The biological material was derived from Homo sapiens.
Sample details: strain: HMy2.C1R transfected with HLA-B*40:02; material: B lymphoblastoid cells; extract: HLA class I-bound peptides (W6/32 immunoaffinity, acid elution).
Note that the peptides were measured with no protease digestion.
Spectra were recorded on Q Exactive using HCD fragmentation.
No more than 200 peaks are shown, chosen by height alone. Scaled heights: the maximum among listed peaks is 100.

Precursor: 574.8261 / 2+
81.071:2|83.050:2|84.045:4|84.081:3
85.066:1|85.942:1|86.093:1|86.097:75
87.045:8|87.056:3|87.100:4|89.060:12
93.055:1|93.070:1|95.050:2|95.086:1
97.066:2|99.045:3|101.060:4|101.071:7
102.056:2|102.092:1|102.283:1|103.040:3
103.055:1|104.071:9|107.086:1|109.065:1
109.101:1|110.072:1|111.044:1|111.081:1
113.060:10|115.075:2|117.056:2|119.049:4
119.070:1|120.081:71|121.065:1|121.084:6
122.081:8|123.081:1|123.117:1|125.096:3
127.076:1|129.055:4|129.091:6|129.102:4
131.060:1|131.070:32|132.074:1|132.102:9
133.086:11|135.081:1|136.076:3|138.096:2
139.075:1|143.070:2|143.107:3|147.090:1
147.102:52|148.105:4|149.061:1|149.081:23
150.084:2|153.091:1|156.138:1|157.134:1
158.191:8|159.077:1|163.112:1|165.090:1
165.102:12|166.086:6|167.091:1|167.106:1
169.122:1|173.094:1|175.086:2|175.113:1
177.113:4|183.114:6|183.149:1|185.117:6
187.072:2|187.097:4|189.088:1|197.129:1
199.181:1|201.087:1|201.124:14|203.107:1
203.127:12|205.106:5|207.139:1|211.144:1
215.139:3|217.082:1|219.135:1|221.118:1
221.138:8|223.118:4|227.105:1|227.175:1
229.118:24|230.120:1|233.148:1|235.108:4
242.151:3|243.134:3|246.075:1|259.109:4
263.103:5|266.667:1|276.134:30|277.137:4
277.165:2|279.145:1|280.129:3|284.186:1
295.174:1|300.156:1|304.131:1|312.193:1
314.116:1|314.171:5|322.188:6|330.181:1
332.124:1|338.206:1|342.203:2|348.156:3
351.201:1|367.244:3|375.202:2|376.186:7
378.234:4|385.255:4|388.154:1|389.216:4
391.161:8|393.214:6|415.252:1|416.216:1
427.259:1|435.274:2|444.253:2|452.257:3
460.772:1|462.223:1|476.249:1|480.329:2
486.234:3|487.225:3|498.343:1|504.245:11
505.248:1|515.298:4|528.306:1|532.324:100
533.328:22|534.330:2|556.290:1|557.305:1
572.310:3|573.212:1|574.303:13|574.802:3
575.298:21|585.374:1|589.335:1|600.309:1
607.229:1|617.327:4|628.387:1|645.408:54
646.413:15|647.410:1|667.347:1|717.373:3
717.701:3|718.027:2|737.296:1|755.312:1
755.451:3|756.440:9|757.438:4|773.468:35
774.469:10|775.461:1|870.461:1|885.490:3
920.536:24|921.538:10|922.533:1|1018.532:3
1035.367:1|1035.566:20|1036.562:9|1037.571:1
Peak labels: [(166.086, "y1 +F"), (322.188, "y2 +R"), (435.274, "y3 +L"), (532.324, "y4 +P"), (266.667, "y4 2+"), (645.408, "y5 +L"), (773.468, "y6 +Q"), (920.536, "y7 +F"), (460.772, "y7 2+"), (1035.566, "y8 +D"), (229.118, "b2 +LD"), (376.186, "b3 +F"), (504.245, "b4 +Q"), (617.327, "b5 +L"), (515.298, "y4-NH3"), (628.387, "y5-NH3"), (756.440, "y6-NH3"), (452.257, "y7-NH3 2+"), (1018.532, "y8-NH3"), (486.234, "b4-H2O"), (600.309, "b5-NH3"), (201.124, "a2"), (476.249, "a4"), (589.335, "a5"), (183.149, "internal LP-CO"), (211.144, "internal LP"), (235.108, "internal DF-CO"), (242.151, "internal QL"), (263.103, "internal DF"), (276.134, "internal FQ"), (367.244, "internal PLR"), (389.216, "internal FQL"), (391.161, "internal DFQ"), (480.329, "internal LPLR"), (84.045, "immonium Q-NH3"), (86.097, "immonium L/I"), (101.071, "immonium Q"), (120.081, "immonium F"), (87.100, "immonium L/I iso1"), (121.084, "immonium F iso1"), (167.091, "y1 iso1"), (230.120, "b2 iso1"), (277.137, "internal FQ iso1"), (505.248, "b4 iso1"), (533.328, "y4 iso1"), (534.330, "y4 iso2"), (646.413, "y5 iso1"), (647.410, "y5 iso2"), (757.438, "y6-NH3 iso1"), (774.469, "y6 iso1"), (921.538, "y7 iso1"), (1036.562, "y8 iso1"), (1037.571, "y8 iso2")]
Candidates:
  LDFQLPLRF 50%
  LDFQLPIRF 50%
Mass alone cannot separate the I and L versions.
Precursor neutral mass: 1147.638 Da